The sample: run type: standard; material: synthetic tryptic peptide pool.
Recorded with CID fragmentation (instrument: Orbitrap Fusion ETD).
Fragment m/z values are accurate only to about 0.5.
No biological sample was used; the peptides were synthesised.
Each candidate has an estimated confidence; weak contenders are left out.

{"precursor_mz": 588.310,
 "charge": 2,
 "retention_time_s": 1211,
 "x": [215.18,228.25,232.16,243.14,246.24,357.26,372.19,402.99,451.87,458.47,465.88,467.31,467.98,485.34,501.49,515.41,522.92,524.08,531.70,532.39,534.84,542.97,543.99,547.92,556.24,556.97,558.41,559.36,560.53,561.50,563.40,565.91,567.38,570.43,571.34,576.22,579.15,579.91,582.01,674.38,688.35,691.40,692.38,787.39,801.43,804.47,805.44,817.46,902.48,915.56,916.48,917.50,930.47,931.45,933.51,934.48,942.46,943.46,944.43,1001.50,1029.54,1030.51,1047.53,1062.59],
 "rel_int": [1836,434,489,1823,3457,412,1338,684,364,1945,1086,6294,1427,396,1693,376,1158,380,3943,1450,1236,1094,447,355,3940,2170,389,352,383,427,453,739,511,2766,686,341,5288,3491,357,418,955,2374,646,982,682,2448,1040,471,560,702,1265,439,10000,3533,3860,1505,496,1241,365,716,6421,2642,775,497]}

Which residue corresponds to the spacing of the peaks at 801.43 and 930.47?
That is a gap of 129.04, so it matches glutamate (E) (residue mass 129.04).

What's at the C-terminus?
Lysine (K)

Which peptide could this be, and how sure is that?
IEELC[Carbamidomethyl]REVK
Probability: 99%

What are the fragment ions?
215.18 a2
228.25 y2-H2O
243.14 b2
246.24 y2
357.26 y3-H2O
372.19 b3
458.47 y7-H2O++
465.88 b7++
467.31 y7++ or b4-H2O
485.34 b4
522.92 y8-H2O++
531.70 y8++
579.15 precursor-H2O++
674.38 y5-NH3
691.40 y5
692.38 y5 iso1
787.39 y6-NH3
801.43 b6
804.47 y6
805.44 y6 iso1
902.48 a7
915.56 y7-H2O
916.48 y7-NH3
917.50 y7-NH3 iso1
930.47 b7
931.45 b7 iso1
933.51 y7
934.48 y7 iso1
1001.50 a8
1029.54 b8
1030.51 b8 iso1
1062.59 y8

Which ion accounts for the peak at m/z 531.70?
The ion y8++ gives the peak at m/z 531.70; it corresponds to the last 8 residues (EELCREVK), charge 2+.

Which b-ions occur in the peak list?
b2, b3, b4, b6, b7 and b8.

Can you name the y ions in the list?
y2, y5, y6, y7 and y8.